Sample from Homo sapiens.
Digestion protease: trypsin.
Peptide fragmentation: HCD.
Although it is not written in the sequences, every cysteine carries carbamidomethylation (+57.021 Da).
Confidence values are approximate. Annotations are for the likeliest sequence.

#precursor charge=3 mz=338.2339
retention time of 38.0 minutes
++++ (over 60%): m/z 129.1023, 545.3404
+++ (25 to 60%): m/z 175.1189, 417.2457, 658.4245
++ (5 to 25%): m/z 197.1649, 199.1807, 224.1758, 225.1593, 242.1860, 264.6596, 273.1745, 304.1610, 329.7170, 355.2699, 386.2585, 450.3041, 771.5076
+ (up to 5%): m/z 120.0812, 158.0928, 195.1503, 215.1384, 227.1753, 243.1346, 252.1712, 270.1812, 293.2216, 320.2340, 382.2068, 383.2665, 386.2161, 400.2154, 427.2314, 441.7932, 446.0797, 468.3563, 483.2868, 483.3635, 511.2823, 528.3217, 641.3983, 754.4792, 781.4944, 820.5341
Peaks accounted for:
175.1189  y1
304.1610  y2
417.2457  y3
545.3404  y4
273.1745  y4 2+
658.4245  y5
329.7170  y5 2+
771.5076  y6
386.2585  y6 2+
450.3041  y7 2+
242.1860  b2
355.2699  b3
468.3563  b4
158.0928  y1-NH3
400.2154  y3-NH3
264.6596  y4-NH3 2+
641.3983  y5-NH3
754.4792  y6-NH3
441.7932  y7-NH3 2+
224.1758  b2-H2O
225.1593  b2-NH3
199.1807  int LL-CO
215.1384  int LE-CO
227.1753  int LL
243.1346  int LE
483.3635  int KLLK
First choice: LKLLKLER - 99%
Modifications: none; Theoretical neutral mass: 1011.6805 Da; Error: -0.6 ppm; Matched intensity: 70%; Bonds covered: 7 of 7; Protein: 26S proteasome regulatory subunit 4 (PSMC1, P62191); Species: Homo sapiens; Observed mass: 1011.680 Da; Residues the ladder does not order: none